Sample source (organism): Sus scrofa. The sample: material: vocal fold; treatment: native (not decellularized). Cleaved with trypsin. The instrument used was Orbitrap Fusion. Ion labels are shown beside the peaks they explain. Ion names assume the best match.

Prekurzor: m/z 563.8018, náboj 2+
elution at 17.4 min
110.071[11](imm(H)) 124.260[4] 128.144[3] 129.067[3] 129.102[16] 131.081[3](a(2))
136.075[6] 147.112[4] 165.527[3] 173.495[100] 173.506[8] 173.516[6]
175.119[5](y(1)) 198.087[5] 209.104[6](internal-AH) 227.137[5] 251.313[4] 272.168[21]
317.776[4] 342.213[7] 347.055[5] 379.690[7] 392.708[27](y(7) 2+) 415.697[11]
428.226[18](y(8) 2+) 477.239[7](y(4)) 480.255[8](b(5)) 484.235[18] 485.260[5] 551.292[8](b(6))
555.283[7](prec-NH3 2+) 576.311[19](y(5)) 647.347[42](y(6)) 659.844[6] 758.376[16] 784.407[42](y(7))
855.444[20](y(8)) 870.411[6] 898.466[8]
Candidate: SALAHAVQSSR
Match confidence: 0.99
Calculated monoisotopic mass: 1125.5891 Da; Precursor mass error: -0.0 ppm; Share of listed intensity explained: 44%; Cleavages seen: 6 of 10; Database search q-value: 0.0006; Order taken from the database: S1-L3, Q8-S10